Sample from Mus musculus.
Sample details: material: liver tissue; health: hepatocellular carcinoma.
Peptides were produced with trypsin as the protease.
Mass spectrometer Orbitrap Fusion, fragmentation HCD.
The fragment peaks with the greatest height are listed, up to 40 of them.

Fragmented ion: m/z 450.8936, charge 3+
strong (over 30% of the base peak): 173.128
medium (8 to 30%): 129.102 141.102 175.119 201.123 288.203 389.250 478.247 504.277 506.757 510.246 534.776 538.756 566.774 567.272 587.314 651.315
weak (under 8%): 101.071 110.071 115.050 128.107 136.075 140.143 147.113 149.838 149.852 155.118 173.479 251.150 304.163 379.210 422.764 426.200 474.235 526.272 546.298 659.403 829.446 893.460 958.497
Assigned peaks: 175.119: y1 +R, 288.203: y2 +I, 389.250: y3 +T, 504.277: y4 +D, 651.315: y5 +M[Oxidation], 201.123: b2 +TV, 587.314: y5-CH4SO, 958.497: y7-CH4SO, 566.774: y8-H2O^2+, 567.272: y8-NH3^2+, 173.128: a2, 101.071: Q immonium
Ranked matches:
- TVQEK[GG]M[Oxidation]DTIR: 99%
Modifications: a diglycine remnant of ubiquitin on K5 and oxidation on M6 | Elemental formula: C54H95N17O21S | Intensity explained: 55% | Cleavages seen: 6 of 9